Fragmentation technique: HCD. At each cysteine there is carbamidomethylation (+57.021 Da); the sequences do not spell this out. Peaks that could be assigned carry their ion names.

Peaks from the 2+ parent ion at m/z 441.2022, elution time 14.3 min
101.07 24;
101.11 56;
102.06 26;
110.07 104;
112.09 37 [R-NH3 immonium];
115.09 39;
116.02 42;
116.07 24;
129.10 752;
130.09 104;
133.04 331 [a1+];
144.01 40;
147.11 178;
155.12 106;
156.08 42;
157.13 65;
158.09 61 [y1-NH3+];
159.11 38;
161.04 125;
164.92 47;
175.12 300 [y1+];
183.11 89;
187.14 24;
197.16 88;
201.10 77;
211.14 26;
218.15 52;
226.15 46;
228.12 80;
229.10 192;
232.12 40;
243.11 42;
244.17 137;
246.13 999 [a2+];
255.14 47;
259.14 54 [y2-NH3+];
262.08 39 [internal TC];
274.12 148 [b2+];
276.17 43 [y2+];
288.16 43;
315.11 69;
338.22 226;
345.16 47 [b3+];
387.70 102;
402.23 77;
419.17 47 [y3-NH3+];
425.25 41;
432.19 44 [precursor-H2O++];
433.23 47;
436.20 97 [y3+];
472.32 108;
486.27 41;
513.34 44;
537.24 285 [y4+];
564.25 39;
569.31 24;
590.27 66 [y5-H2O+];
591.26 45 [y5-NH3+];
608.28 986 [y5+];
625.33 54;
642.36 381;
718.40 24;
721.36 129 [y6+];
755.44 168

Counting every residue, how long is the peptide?
The peptide has 7 residues.

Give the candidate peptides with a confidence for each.
#1 CLATCTR: near certain